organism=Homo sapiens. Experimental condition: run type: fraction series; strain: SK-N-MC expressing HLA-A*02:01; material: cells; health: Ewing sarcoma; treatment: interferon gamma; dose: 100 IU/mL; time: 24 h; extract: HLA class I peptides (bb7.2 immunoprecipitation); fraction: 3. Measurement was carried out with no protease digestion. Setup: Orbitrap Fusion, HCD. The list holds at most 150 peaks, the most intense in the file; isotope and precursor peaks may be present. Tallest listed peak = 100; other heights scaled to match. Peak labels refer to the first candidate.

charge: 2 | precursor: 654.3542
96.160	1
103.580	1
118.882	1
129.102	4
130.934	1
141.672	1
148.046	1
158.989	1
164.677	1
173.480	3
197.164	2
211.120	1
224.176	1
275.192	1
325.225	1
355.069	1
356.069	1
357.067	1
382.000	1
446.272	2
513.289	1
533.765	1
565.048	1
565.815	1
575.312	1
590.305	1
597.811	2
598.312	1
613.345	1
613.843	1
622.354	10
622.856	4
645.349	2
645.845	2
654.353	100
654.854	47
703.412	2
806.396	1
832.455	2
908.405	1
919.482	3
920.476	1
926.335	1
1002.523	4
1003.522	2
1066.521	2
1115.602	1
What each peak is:
y4 446.272
y5 +E 575.312
y6 +K 703.412
y7 +E 832.455
y8 +S 919.482
y9 +M[Oxidation] 1066.521
y9^2 533.765
y10^2 +L 590.305
y9-64 1002.523
y10-64 1115.602
b2-18 224.176
b3-64 325.225
parent-64^2 622.354
parent-18^2 645.349
parent-17^2 645.845
parent^2 654.353
parent-64^2 M+1 622.856
parent^2 M+1 654.854
y9-64 M+1 1003.522
Interpretation: KLM[Oxidation]SEKEARSI (very strong)
Matched intensity: 86%; Bond coverage: 7 of 10; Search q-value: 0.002; Stretches of unproven order: A8-I11